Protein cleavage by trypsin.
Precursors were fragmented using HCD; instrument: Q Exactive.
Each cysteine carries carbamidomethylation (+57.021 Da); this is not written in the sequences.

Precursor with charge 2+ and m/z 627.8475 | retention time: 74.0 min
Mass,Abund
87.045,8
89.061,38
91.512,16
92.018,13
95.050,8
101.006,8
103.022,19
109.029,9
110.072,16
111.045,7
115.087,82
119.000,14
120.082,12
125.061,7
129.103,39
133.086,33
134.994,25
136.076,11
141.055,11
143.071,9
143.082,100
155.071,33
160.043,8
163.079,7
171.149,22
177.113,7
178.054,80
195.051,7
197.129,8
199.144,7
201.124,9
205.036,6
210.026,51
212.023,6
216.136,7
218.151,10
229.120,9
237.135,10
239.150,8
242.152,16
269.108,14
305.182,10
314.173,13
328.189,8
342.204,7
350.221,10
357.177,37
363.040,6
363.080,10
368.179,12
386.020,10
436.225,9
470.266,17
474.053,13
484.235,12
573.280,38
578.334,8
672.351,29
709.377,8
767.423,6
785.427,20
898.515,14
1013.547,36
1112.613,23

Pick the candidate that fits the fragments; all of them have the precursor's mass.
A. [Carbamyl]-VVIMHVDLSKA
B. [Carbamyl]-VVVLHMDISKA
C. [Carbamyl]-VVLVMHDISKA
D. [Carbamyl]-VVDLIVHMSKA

Answer: D
Per candidate, the matched b and y ions number 6 for A, 6 for B, 6 for C and 13 for D.

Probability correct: 0.90
Identified fragments: y2 = 218.15, y3 = 305.18, y4 = 436.23, y5 = 573.28, y6 = 672.35, y7 = 785.43, y8 = 898.52, y9 = 1013.55, y10 = 1112.61, b1 = 143.08, b2 = 242.15, b3 = 357.18, b4 = 470.27, y2-17 = 201.12, y7-18 = 767.42, a1 = 115.09, internal SK = 216.14, internal DL = 229.12, internal VH = 237.14, internal HM = 269.11, internal VDL = 328.19, internal DLI = 342.20, internal IVH = 350.22, internal VHM = 368.18, internal HMSK = 484.24, Imm-H = 110.07